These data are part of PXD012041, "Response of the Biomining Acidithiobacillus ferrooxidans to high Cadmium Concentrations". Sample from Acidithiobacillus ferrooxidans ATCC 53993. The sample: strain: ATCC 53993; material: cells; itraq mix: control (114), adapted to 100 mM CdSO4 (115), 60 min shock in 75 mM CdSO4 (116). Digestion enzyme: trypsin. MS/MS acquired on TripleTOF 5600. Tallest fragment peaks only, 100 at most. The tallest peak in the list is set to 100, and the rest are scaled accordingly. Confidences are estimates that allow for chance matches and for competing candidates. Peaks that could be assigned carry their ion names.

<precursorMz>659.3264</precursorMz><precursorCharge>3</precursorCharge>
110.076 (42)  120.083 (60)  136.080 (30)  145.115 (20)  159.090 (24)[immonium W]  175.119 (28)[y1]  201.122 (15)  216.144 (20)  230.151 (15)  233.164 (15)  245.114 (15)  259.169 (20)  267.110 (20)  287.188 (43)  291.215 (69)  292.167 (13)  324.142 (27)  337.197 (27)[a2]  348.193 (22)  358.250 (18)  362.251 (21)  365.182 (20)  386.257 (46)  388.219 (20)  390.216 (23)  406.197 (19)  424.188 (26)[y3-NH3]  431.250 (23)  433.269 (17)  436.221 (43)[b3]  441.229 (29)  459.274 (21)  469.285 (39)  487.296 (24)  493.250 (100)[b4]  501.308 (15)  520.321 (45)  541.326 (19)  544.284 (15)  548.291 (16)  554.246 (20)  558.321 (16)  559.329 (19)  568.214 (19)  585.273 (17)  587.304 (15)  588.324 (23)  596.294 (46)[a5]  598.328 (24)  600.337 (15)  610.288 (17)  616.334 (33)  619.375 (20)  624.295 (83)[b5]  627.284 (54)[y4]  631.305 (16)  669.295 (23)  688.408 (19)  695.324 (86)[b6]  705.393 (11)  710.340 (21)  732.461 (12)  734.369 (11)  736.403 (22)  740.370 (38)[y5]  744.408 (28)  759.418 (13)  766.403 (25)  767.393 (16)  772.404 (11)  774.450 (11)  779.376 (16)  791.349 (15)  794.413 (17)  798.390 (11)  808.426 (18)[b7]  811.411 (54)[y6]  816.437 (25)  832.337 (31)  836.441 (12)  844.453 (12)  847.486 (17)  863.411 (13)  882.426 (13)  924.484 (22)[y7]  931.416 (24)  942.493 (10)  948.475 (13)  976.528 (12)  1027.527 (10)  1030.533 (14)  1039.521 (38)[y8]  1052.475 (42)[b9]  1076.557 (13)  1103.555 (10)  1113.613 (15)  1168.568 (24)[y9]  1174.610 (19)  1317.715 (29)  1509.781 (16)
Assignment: (+144.10)-GYAGMALEDIALWHER, firm, 99%
Modifications: an iTRAQ 4-plex tag on the N-terminus
Calculated monoisotopic mass: 1974.9744 Da
Precursor error: -8.6 ppm
Bonds covered: 11 of 15
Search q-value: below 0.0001
Observed mass: 1974.957 Da